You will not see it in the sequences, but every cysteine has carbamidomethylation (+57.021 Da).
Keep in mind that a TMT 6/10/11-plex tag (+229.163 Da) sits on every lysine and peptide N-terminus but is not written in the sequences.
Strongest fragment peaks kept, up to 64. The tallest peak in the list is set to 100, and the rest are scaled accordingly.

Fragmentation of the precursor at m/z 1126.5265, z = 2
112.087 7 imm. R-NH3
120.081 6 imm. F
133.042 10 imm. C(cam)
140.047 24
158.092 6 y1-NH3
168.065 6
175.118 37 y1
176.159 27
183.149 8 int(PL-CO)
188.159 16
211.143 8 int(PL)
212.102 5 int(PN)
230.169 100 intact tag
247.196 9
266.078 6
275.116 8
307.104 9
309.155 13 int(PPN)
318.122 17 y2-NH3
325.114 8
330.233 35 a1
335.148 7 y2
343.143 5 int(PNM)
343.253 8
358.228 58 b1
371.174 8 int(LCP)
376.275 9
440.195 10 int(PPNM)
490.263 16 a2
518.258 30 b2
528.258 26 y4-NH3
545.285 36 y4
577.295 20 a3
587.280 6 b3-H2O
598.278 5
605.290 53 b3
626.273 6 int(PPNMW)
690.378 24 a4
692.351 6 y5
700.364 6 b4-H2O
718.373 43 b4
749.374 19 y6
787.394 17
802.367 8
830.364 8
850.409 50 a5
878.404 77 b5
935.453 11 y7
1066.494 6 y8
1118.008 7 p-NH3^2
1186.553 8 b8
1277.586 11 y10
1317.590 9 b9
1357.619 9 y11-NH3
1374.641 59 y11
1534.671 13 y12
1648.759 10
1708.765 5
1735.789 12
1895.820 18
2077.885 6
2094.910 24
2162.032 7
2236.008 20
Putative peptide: QCSLCPPNMWGFPLCR
Conf.: 99%
Competing matches: nothing close
Modifications: only the fixed ones
Calculated monoisotopic mass: 2251.0362 Da
Matched intensity: 77%
Cleavages seen: 13 of 15
From protein: Laminin subunit beta-1 (NEMVEDRAFT_v1g187372, A7S9X8)
Position in protein: 833-848
Stretches of unproven order: P7-N8, P13-L14

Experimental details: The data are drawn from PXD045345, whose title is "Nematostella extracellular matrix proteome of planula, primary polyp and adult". The sample analysed here came from Nematostella vectensis. Sample conditions: material: decellularized mesoglea (extracellular matrix). Proteins were proteolysed with trypsin. Instrument for these spectra: Q Exactive.